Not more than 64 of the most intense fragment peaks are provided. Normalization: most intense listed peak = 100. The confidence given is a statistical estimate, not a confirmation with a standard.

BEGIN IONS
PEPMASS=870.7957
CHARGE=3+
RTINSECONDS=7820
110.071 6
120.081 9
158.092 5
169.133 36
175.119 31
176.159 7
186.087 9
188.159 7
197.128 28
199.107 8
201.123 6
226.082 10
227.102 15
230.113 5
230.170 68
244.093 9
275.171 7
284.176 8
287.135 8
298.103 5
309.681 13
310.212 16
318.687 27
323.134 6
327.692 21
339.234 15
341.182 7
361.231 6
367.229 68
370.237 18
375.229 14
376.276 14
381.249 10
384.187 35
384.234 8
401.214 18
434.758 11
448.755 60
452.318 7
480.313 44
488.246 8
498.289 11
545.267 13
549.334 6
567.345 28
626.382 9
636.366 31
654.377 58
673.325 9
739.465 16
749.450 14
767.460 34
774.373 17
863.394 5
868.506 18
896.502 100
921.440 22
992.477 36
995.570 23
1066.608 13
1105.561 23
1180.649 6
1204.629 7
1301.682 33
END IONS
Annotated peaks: 175.119 (y1) | 401.214 (y3) | 488.246 (y4) | 545.267 (y5) | 673.325 (y6) | 774.373 (y7) | 921.440 (y8) | 992.477 (y9) | 1105.561 (y10) | 1204.629 (y11) | 1301.682 (y12) | 367.229 (b1) | 480.313 (b2) | 567.345 (b3) | 284.176 (b3^2) | 654.377 (b4) | 327.692 (b4^2) | 767.460 (b5) | 384.234 (b5^2) | 896.502 (b6) | 448.755 (b6^2) | 995.570 (b7) | 498.289 (b7^2) | 1066.608 (b8) | 1180.649 (b9) | 158.092 (y1-NH3) | 287.135 (y2-NH3) | 384.187 (y3-NH3) | 549.334 (b3-H2O) | 275.171 (b3-H2O^2) | 636.366 (b4-H2O) | 318.687 (b4-H2O^2) | 749.450 (b5-H2O) | 375.229 (b5-H2O^2) | 339.234 (a1) | 452.318 (a2) | 626.382 (a4) | 739.465 (a5) | 868.506 (a6) | 169.133 (int. PV-CO) | 186.087 (int. AN) | 197.128 (int. PV) | 199.107 (int. EP-CO) | 201.123 (int. IS) | 226.082 (int. NE-H2O) | 227.102 (int. EP) | 230.113 (int. TQ) | 244.093 (int. NE) | 310.212 (int. PVL) | 381.249 (int. PVLA) | 110.071 (imm. H) | 120.081 (imm. F) | 230.170 (tag ion)
Putative IDs:
  (+229.16)-HISSLEVANEPVLAFTQGSPER	0.99
Modifications: a TMT 6/10/11-plex tag on the N-terminus
Precursor mass error: +0.0 ppm
Share of listed intensity explained: 92%
Bond coverage: 20 of 21

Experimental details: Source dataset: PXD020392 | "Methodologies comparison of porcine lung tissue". Derived from Sus scrofa domesticus. Sample conditions: material: lung tissue; tmt mix: control and hydrogen sulfide inhalation lung samples; fraction: fraction 4. Digest: trypsin. Spectra were recorded on Orbitrap Fusion Lumos using HCD fragmentation.